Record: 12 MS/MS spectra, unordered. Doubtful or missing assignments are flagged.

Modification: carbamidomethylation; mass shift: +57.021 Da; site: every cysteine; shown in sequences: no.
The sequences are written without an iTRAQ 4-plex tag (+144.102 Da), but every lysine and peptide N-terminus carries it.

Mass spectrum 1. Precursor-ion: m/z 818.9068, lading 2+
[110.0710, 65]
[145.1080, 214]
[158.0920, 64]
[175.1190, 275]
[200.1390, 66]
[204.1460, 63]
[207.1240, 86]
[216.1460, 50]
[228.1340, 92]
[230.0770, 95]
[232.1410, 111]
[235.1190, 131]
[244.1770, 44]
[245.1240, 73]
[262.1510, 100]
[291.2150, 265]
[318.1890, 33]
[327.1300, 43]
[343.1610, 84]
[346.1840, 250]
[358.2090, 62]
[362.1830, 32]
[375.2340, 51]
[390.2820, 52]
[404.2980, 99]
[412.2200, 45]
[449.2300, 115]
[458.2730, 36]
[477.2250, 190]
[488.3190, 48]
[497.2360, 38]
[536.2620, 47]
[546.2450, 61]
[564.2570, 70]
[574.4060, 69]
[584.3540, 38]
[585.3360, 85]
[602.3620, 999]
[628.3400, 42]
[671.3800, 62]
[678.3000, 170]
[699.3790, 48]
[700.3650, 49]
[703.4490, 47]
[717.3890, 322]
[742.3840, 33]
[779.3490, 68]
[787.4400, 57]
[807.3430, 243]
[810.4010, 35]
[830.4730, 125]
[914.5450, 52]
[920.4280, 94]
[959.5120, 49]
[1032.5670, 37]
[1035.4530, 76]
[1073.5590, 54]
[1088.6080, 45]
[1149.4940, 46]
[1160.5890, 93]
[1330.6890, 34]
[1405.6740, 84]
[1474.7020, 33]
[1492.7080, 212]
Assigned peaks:
175.1190,y1 +R
262.1510,y2 +S
375.2340,y3 +I
488.3190,y4 +I
602.3620,y5 +N
717.3890,y6 +N(+0.98)
830.4730,y7 +L
959.5120,y8 +E
1073.5590,y9 +N
1160.5890,y10 +S
1405.6740,y13 +GGM
232.1410,b1 +S
346.1840,b3 +GG
477.2250,b4 +M
564.2570,b5 +S
678.3000,b6 +N
807.3430,b7 +E
920.4280,b8 +L
1035.4530,b9 +N(+0.98)
1149.4940,b10 +N
158.0920,y1-NH3
245.1240,y2-NH3
358.2090,y3-NH3
584.3540,y5-H2O
585.3360,y5-NH3
699.3790,y6-H2O
700.3650,y6-NH3
546.2450,b5-H2O
204.1460,a1
318.1890,a3
449.2300,a4
536.2620,a5
779.3490,a7
810.4010,parent-NH3++
200.1390,internal-NI-CO
228.1340,internal-NI
230.0770,internal-N(+0.98)N
343.1610,internal-LN(+0.98)N
145.1080,whole tag
Interpretation: SGGMSNELN(+0.98)NIISR
Est. probability: 99%
PTMs: deamidation on N9; Formula: C63[13C]3H113N20[15N]O25S; Explained intensity: 74%; Protein: ATP-citrate synthase (Acly, Q91V92); Measured neutral mass: 1635.799 Da

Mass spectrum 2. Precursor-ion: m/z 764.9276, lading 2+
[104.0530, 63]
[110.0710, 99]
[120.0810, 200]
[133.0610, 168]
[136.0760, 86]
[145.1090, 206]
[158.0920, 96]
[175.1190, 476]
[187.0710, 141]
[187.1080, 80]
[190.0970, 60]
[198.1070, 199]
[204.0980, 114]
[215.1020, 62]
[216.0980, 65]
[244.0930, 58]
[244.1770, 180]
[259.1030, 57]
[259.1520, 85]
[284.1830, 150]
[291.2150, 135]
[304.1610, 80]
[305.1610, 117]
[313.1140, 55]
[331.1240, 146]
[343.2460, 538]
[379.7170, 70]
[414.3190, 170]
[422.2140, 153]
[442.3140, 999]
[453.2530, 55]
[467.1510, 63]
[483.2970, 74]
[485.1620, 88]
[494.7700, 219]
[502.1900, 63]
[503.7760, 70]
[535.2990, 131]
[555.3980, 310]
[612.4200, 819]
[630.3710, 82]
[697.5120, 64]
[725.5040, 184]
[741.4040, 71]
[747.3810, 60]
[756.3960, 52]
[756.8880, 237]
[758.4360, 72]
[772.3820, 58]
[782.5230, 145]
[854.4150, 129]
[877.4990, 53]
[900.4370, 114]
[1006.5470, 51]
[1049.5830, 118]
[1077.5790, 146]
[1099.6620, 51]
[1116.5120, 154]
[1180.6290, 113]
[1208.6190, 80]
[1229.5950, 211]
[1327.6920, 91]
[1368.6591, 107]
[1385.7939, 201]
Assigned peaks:
133.0610,y1 +N
204.0980,y2 +A
244.1770,b1 +V
343.2460,b2 +V
442.3140,b3 +V
555.3980,b4 +I
612.4200,b5 +G
725.5040,b6 +I
782.5230,b7 +G
187.0710,y2-NH3
414.3190,a3
697.5120,a6
216.0980,internal-SGA
244.0930,internal-GAD
259.1030,internal-GNS
331.1240,internal-SGAD
145.1090,whole tag
Interpretation: VVVIGIGNSGADVAN
Est. probability: 99%
PTMs: only the fixed ones; Formula: C63[13C]3H113N18[15N]O22; Explained intensity: 45%; Protein: Flavin-containing monooxygenase (Gm4846, B2RWH8); Measured neutral mass: 1527.841 Da

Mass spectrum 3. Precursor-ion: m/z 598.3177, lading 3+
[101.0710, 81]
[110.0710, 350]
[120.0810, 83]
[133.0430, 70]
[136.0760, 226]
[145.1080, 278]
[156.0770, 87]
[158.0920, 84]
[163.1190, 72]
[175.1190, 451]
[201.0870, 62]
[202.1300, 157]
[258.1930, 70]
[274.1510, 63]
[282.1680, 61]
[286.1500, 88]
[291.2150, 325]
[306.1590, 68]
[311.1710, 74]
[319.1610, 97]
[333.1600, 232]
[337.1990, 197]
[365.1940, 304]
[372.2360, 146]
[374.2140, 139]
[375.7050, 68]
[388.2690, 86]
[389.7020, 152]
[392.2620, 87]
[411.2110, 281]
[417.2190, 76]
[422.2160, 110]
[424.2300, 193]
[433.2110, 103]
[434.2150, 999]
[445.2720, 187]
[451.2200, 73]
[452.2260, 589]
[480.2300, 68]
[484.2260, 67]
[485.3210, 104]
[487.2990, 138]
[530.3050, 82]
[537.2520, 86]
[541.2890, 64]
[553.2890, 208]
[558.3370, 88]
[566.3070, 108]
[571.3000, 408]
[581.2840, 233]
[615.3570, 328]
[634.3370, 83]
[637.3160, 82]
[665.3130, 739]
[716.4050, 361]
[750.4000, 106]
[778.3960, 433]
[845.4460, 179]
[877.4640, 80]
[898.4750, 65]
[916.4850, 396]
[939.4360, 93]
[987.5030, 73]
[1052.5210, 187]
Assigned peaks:
175.1190,y1 +R
374.2140,y3 +AQ
487.2990,y4 +L
558.3370,y5 +A
615.3570,y6 +G
716.4050,y7 +T
845.4460,y8 +E
916.4850,y9 +A
282.1680,b1 +H
411.2110,b2 +E
480.2300,b3 +S(-18.01)
537.2520,b4 +G
665.3130,b5 +Q
333.1600,b5++
778.3960,b6 +L
389.7020,b6++
877.4640,b7 +V
158.0920,y1-NH3
286.1500,y2-NH3
898.4750,y9-H2O
581.2840,b10-NH3++
637.3160,a5
750.4000,a6
201.0870,internal-AE
101.0710,immonium Q
110.0710,immonium H
145.1080,whole tag
Interpretation: HES(-18.01)GQLVAETGALAQR
Est. probability: 85%
Next best: another sequence or form (15%)
PTMs: dehydration on S3; Formula: C73[13C]3H125N24[15N]O25; Explained intensity: 48%; Protein: Tektin-4 (Tekt4, Q149S1); Measured neutral mass: 1791.931 Da

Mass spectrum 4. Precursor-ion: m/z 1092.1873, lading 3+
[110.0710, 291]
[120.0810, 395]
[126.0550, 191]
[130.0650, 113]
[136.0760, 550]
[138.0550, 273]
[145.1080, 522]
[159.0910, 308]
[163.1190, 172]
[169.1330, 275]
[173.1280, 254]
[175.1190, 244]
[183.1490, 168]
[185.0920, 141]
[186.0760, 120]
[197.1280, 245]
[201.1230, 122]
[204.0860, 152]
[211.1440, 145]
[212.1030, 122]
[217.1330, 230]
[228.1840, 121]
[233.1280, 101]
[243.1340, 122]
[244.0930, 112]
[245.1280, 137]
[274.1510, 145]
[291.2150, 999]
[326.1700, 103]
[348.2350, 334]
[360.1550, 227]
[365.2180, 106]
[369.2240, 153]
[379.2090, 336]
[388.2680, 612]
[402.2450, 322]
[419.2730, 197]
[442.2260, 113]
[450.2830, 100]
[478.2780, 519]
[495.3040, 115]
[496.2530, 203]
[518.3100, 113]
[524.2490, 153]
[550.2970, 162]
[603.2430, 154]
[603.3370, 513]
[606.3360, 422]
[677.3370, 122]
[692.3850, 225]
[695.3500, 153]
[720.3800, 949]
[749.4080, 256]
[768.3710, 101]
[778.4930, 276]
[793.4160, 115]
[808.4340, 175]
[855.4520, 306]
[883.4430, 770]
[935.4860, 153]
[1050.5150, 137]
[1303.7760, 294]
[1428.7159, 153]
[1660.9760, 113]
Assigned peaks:
291.2150,y1 +K
419.2730,y2 +Q
692.3850,y4 +AW(+15.99)
749.4080,y5 +G
935.4860,y6 +W
1050.5150,y7 +D
379.2090,b2 +SF
478.2780,b3 +V
606.3360,b4 +Q
720.3800,b5 +N
883.4430,b6 +Y
402.2450,y2-NH3
603.3370,y3-H2O
450.2830,a3
855.4520,a6
169.1330,internal-PV-CO
173.1280,internal-SI-CO
197.1280,internal-PV
201.1230,internal-SI
217.1330,internal-PF-CO
243.1340,internal-IE
244.0930,internal-DQ
245.1280,internal-PF
360.1550,internal-DPF
603.2430,internal-PFDQD
120.0810,immonium F
136.0760,immonium Y
159.0910,immonium W
145.1080,whole tag
Interpretation: SFVQNYPVVSIEDPFDQDDWGAW(+15.99)QK
Est. probability: 40%
Next best: another sequence or form (60%)
Measured neutral mass: 3273.540 Da

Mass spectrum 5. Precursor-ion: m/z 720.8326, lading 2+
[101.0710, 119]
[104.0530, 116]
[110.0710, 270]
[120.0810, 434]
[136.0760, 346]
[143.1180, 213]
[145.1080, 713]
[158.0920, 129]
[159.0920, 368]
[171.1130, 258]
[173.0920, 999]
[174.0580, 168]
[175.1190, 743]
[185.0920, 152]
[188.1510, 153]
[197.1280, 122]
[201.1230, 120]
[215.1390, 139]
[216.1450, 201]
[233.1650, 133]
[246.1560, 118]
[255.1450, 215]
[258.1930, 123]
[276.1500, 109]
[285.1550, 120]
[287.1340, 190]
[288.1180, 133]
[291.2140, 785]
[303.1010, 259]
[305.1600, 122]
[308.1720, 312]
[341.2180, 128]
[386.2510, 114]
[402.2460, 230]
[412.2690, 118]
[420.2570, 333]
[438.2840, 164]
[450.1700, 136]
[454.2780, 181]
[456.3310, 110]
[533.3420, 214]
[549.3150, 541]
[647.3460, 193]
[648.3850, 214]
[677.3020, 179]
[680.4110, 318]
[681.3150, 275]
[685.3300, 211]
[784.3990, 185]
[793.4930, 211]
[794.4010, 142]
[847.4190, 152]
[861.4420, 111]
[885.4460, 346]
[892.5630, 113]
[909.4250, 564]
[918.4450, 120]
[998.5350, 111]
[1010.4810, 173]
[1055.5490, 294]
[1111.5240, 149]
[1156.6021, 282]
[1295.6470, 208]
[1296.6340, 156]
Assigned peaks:
173.0920,y2 +PG
288.1180,y3 +D
276.1500,b1 +M
681.3150,b5
794.4010,b6 +L
909.4250,b7 +D
104.0530,immonium M
120.0810,immonium F
145.1080,whole tag
Interpretation: MFGSNLDLMDPG
Est. probability: 99%
PTMs: only the fixed ones; Formula: C59[13C]3H97N14[15N]O20S2; Explained intensity: 23%; Protein: cAMP-dependent protein kinase type II-alpha regulatory subunit (Prkar2a, P12367); Measured neutral mass: 1439.651 Da

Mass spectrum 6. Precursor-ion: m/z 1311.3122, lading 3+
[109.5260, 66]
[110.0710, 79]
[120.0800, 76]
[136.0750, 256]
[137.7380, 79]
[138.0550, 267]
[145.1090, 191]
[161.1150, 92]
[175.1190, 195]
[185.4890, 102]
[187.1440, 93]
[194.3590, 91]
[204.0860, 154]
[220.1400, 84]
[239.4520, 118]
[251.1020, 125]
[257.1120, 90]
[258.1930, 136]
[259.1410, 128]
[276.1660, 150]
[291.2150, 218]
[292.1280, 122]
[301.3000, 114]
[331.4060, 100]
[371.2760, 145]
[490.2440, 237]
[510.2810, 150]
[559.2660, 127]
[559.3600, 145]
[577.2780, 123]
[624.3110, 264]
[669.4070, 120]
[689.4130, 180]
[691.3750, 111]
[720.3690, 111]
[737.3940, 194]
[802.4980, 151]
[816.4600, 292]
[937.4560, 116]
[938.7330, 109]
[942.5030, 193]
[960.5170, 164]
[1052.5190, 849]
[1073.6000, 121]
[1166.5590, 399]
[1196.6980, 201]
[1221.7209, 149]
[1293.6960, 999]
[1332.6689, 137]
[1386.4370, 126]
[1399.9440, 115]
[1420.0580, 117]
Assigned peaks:
175.1190,y1 +R
276.1660,y2 +T
624.3110,y5 +GQY
737.3940,y6 +L
1052.5190,y9 +PSM
1166.5590,y10 +N
258.1930,b1 +L
371.2760,b2 +L
559.3600,b4 +TS
816.4600,b6 +QE
960.5170,b8 +GS
1073.6000,b9 +L
1332.6689,b12 +GSD
259.1410,y2-NH3
720.3690,y6-NH3
937.4560,y8-H2O
669.4070,b5-H2O
942.5030,b8-H2O
251.1020,internal-SY
292.1280,internal-YQ
136.0750,immonium Y
145.1090,whole tag
Interpretation: LLTSQEGSLGSDYISSYSLYQNTLNPSMLGQYTR isolated at M+1
Est. probability: 85%
Next best: another sequence or form (15%)
PTMs: only the fixed ones; Formula: C169[13C]3H268N43[15N]O59S; Explained intensity: 49%; Protein: Dynein axonemal intermediate chain 4 (Dnai4, E9PYY5); Measured neutral mass: 3930.915 Da (M+1 peak)

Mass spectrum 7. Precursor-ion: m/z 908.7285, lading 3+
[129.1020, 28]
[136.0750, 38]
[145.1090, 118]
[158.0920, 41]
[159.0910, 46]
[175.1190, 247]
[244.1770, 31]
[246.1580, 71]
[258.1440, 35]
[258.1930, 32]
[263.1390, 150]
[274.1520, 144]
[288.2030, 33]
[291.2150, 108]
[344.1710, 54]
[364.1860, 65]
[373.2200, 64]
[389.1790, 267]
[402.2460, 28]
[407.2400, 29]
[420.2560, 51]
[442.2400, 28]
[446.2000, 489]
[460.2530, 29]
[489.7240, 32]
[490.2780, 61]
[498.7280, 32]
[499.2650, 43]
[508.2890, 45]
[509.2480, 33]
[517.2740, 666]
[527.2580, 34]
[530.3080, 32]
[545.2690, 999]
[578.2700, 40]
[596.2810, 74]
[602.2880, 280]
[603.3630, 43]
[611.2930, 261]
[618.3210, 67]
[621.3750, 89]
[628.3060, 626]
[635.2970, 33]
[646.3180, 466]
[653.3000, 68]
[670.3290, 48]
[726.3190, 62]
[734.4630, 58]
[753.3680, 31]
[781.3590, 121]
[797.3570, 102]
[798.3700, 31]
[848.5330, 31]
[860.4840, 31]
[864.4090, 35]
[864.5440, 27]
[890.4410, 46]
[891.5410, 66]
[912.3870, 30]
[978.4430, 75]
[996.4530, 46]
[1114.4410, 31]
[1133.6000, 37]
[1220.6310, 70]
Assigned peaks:
175.1190,y1 +R
611.2930,y4 +SYW
726.3190,y5 +N(+0.98)
797.3570,y6 +A
912.3870,y7 +D
1114.4410,y9 +SD
509.2480,b4
596.2810,b5 +S
653.3000,b6 +G
781.3590,b7 +Q
996.4530,b9 +QS
158.0920,y1-NH3
344.1710,y2-NH3
578.2700,b5-H2O
978.4430,b9-H2O
753.3680,a7
136.0750,immonium Y
159.0910,immonium W
145.1090,whole tag
Interpretation: YGSGSGQQSVTGVEESDDAN(+0.98)SYWR
Est. probability: 90%
PTMs: deamidation on N20; Formula: C111[13C]3H166N31[15N]O46; Explained intensity: 21%; Protein: Stromal cell-derived factor 2-like protein 1 (Sdf2l1, Q9ESP1); Measured neutral mass: 2723.164 Da

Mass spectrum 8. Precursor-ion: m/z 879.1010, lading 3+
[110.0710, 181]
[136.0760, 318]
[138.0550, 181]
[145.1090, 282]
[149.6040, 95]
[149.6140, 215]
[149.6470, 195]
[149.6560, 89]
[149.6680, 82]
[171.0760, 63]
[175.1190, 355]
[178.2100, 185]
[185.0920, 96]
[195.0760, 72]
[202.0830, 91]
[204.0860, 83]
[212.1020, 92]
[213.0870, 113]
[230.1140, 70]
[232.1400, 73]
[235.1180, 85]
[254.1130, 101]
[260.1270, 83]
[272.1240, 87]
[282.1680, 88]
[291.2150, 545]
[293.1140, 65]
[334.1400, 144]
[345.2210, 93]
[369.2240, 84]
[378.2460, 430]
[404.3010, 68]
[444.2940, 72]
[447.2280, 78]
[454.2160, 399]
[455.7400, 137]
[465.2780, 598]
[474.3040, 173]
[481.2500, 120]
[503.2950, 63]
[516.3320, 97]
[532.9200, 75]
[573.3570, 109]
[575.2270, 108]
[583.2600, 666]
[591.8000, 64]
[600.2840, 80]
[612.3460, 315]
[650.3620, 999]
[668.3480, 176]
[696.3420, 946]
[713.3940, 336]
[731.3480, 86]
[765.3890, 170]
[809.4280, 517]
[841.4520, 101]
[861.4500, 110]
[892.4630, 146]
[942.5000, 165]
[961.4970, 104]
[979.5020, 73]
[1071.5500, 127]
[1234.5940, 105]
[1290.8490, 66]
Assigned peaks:
291.2150,y1 +K
378.2460,y2 +S
465.2780,y3 +S
612.3460,y4 +F
713.3940,y5 +T
841.4520,y6 +Q
942.5000,y7 +T
1071.5500,y8 +E
282.1680,b1 +H
454.2160,b3 +GD
583.2600,b4 +E
696.3420,b5 +I
809.4280,b6 +I
455.7400,b7++ +T
892.4630,b7-H2O
979.5020,b8-H2O
668.3480,a5
202.0830,internal-SN
212.1020,internal-TQ-H2O
230.1140,internal-TQ
293.1140,internal-YE
110.0710,immonium H
136.0760,immonium Y
145.1090,whole tag
Interpretation: HGDEIITSTTSNYETQTFSSK isolated at M+1
Est. probability: 98%
PTMs: only the fixed ones; Formula: C107[13C]6H176N28[15N]2O42; Explained intensity: 56%; Protein: Pre-mRNA-processing-splicing factor 8 (Prpf8, Q99PV0); Measured neutral mass: 2634.281 Da (M+1 peak)

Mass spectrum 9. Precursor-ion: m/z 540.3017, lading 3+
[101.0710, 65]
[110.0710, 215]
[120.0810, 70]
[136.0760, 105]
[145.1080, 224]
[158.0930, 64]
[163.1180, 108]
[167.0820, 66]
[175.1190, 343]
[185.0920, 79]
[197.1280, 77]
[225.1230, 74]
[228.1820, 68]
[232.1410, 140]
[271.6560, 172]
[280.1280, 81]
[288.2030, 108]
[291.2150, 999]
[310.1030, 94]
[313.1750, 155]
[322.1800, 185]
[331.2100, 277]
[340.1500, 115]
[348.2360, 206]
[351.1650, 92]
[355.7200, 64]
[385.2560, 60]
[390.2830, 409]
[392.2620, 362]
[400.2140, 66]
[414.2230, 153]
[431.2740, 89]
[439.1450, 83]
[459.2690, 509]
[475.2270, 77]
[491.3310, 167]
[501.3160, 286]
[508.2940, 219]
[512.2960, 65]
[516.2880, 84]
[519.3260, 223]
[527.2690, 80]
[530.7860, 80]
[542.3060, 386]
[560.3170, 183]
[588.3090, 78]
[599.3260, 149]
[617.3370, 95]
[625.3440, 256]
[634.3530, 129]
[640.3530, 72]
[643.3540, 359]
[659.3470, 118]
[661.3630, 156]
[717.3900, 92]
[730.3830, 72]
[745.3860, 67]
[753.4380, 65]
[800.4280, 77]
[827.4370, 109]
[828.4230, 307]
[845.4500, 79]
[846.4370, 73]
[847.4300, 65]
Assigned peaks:
291.2150,y1 +K
390.2830,y2 +V
519.3260,y3 +E
634.3530,y4 +D
717.3900,y5 +T(-18.01)
845.4500,y6 +Q
232.1410,b1 +S
331.2100,b2 +V
459.2690,b3 +Q
560.3170,b4 +T
661.3630,b5 +T
501.3160,y3-H2O
827.4370,y6-H2O
828.4230,y6-NH3
414.2230,y6-H2O++
542.3060,b4-H2O
643.3540,b5-H2O
431.2740,a3
101.0710,immonium Q
145.1080,whole tag
Interpretation: SVQTTLQT(-18.01)DEVK
Est. probability: 70%
Next best: SVQTT(-18.01)LQTDEVK (10%); SVQT(-18.01)TLQTDEVK (5%); another sequence or form (15%)
Measured neutral mass: 1617.883 Da

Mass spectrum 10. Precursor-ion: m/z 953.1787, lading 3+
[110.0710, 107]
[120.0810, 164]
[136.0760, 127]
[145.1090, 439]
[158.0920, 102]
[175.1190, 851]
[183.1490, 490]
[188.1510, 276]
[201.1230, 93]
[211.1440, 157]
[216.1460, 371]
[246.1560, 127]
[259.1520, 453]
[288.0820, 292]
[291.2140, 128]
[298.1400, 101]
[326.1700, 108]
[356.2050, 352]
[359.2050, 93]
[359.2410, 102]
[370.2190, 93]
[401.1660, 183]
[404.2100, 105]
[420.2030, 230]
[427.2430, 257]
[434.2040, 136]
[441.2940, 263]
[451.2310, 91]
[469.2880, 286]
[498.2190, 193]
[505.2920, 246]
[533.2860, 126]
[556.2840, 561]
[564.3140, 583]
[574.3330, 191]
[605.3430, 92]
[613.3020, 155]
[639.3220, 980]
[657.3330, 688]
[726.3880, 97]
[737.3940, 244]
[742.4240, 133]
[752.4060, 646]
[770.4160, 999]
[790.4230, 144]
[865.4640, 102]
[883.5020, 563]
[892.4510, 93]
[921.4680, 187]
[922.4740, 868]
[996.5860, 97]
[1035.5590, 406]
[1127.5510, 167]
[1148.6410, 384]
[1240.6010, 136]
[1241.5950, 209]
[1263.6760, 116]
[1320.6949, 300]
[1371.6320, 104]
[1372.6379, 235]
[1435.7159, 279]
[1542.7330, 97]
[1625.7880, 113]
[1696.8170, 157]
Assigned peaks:
175.1190,y1 +R
246.1560,y2 +A
359.2410,y3 +L
574.3330,y5 +SQ
737.3940,y6 +Y
922.4740,y8 +GQ
1035.5590,y9 +L
1148.6410,y10 +L
1263.6760,y11 +D
1320.6949,y12 +G
1435.7159,y13 +N(+0.98)
259.1520,b1 +N
356.2050,b2 +P
427.2430,b3 +A
556.2840,b4 +E
657.3330,b5 +T
770.4160,b6 +L
883.5020,b7 +L
996.5860,b8 +L
158.0920,y1-NH3
469.2880,y4-H2O
639.3220,b5-H2O
752.4060,b6-H2O
742.4240,a6
183.1490,internal-PL-CO
201.1230,internal-LS
211.1440,internal-PL
288.0820,internal-N(+0.98)GD
298.1400,internal-PAE
326.1700,internal-PLN(+0.98)
401.1660,internal-LN(+0.98)GD
498.2190,internal-PLN(+0.98)GD
136.0760,immonium Y
145.1090,whole tag
Interpretation: NPAETLLLSEPLN(+0.98)GDLLGQYSQLAR
Est. probability: 50%
Next best: NPAETLLLSEPLNGDLLGQYSQLAR isolated at M+1 (40%)
Protein: Deaminated glutathione amidase (Nit1, Q8VDK1); Measured neutral mass: 2856.514 Da

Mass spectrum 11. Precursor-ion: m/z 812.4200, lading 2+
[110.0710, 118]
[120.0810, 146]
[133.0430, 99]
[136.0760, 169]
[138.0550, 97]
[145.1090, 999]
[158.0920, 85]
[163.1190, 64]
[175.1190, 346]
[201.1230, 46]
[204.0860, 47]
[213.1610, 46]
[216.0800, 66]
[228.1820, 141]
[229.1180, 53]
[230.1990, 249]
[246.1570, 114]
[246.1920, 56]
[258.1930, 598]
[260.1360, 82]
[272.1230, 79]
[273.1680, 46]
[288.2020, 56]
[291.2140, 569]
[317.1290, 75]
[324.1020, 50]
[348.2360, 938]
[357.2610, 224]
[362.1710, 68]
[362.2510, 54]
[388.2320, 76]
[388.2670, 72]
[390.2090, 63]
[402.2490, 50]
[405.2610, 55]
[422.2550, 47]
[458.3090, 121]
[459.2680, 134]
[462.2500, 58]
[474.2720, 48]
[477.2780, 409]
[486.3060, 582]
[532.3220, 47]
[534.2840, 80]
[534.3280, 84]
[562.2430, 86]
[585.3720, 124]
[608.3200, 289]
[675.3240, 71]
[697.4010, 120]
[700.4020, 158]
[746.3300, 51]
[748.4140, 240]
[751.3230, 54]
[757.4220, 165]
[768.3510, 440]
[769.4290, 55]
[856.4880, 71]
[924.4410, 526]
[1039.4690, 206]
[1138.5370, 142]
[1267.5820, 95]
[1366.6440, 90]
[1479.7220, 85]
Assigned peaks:
291.2140,y1 +K
348.2360,y2 +G
477.2780,y3 +E
608.3200,y4 +M
768.3510,y5 +C
924.4410,y7 +GV
1039.4690,y8 +N(+0.98)
1138.5370,y9 +V
1267.5820,y10 +E
1366.6440,y11 +V
258.1930,b1 +I
357.2610,b2 +V
486.3060,b3 +E
585.3720,b4 +V
700.4020,b5 +N(+0.98)
757.4220,b6 +G
856.4880,b7 +V
459.2680,y3-H2O
751.3230,y5-NH3
675.3240,y11-NH3++
230.1990,a1
458.3090,a3
201.1230,internal-VE-CO
229.1180,internal-VE
272.1230,internal-VN(+0.98)G
317.1290,internal-GVC
133.0430,immonium C(cam)
145.1090,whole tag
Interpretation: IVEVN(+0.98)GVCMEGK
Est. probability: 99%
PTMs: deamidation on N5; Formula: C63[13C]6H118N16[15N]2O22S2; Explained intensity: 71%; Protein: Na(+)/H(+) exchange regulatory cofactor NHE-RF1 (Nherf1, P70441); Measured neutral mass: 1622.825 Da

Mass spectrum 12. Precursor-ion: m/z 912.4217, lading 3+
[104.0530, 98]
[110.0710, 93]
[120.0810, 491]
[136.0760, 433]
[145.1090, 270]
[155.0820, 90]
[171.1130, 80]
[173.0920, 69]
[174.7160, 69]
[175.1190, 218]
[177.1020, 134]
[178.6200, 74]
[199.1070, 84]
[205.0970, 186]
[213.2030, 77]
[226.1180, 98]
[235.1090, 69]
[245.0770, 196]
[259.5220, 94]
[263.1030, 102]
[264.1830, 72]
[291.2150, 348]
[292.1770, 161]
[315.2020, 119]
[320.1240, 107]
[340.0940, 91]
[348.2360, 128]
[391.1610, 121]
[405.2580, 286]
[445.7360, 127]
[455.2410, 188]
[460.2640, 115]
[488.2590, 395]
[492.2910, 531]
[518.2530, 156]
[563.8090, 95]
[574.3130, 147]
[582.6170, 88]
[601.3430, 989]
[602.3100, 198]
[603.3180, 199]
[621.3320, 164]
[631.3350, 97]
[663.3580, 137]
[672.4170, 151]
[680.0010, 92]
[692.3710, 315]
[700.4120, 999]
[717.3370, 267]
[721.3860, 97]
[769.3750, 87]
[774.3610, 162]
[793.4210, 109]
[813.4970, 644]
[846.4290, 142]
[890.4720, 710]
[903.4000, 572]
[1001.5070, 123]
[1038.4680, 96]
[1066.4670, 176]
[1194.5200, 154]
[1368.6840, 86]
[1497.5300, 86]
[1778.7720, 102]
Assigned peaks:
291.2150,y1 +K
348.2360,y2 +G
405.2580,y3 +G
492.2910,y4 +S
621.3320,y5 +E
692.3710,y6 +A
793.4210,y7 +T
890.4720,y8 +P
445.7360,y8++
292.1770,b1 +F
455.2410,b2 +Y
602.3100,b3 +F
717.3370,b4 +N(+0.98)
774.3610,b5 +G
903.4000,b6 +E
1066.4670,b7 +Y
1194.5200,b9 +AG
603.3180,y5-H2O
1001.5070,y9-NH3
264.1830,a1
574.3130,a3
1038.4680,a7
155.0820,internal-TA-H2O
171.1130,internal-PT-CO
173.0920,internal-TA
177.1020,internal-GF-CO
199.1070,internal-PT
205.0970,internal-GF
226.1180,internal-QP
235.1090,internal-YA
245.0770,internal-DE
263.1030,internal-FN(+0.98)
320.1240,internal-FN(+0.98)G
391.1610,internal-AGFD
104.0530,immonium M
120.0810,immonium F
136.0760,immonium Y
145.1090,whole tag
Interpretation: FYFN(+0.98)GEYAGFDEMQPTAESGGK isolated at M+1
Est. probability: 90%
PTMs: deamidation on N4; Formula: C118[13C]6H172N26[15N]2O40S; Explained intensity: 59%; Protein: Phosphoserine phosphatase (Psph, Q99LS3); Measured neutral mass: 2734.243 Da (M+1 peak)

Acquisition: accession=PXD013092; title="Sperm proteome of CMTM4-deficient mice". The biological material was derived from Mus musculus. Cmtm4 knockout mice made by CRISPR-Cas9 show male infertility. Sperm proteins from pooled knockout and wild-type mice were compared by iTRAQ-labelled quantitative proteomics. For digestion, trypsin was used. Instrument = Q Exactive.